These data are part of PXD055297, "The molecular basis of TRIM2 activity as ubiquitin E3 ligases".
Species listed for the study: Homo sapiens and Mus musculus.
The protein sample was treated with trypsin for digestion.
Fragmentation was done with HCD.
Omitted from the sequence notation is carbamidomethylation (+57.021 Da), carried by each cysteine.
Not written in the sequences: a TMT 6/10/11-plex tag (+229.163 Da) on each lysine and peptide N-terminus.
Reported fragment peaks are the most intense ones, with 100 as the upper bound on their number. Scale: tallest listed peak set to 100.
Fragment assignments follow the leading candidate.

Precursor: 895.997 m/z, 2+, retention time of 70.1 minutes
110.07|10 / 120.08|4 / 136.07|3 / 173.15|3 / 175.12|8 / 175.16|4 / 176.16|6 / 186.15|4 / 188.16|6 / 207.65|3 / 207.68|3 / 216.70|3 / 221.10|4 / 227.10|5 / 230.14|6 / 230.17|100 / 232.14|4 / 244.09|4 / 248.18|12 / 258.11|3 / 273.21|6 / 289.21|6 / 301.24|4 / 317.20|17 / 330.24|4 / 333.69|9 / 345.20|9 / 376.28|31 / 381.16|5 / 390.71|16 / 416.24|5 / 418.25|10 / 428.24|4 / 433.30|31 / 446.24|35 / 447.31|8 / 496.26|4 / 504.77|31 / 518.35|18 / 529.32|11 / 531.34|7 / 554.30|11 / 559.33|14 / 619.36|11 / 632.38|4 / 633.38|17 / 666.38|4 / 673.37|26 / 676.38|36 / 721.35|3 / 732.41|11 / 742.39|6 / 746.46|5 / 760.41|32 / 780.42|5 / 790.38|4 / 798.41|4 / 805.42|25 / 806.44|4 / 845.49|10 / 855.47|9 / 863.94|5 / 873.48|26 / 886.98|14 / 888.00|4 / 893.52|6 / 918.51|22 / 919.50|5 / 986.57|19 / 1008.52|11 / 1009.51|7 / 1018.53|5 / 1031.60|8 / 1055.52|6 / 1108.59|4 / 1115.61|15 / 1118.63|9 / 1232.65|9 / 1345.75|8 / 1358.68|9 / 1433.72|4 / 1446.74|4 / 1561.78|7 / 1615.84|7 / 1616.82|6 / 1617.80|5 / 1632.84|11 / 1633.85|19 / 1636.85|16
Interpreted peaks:
mz,ion
376.28,y1 +K
433.30,y2 +G
619.36,y4 +GE
676.38,y5 +G
805.42,y6 +E
918.51,y7 +L
1031.60,y8 +L
1118.63,y9 +S
1232.65,y10 +N
1345.75,y11 +L
317.20,b1 +S
446.24,b2 +E
559.33,b3 +L
673.37,b4 +N
760.41,b5 +S
873.48,b6 +L
986.57,b7 +L
1115.61,b8 +E
1358.68,b11 +GGE
428.24,b2-H2O
742.39,b5-H2O
855.47,b6-H2O
289.21,a1
418.25,a2
531.34,a3
732.41,a5
845.49,a6
886.98,precursor-H2O²⁺
244.09,EGG internal
230.17,tag ion
Proposed peptide: SELNSLLEGGEGK
Est. probability: 99%
Chemical formula: C71[13C]8H133N17[15N]2O27
Monoisotopic mass: 1789.9827 Da
Share of listed intensity explained: 58%
Bonds covered: 11 of 12
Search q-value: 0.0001
Protein: WD repeat-containing protein 35 (Wdr35, Q8BND3)
Residues: 1124-1136
Observed mass: 1789.979 Da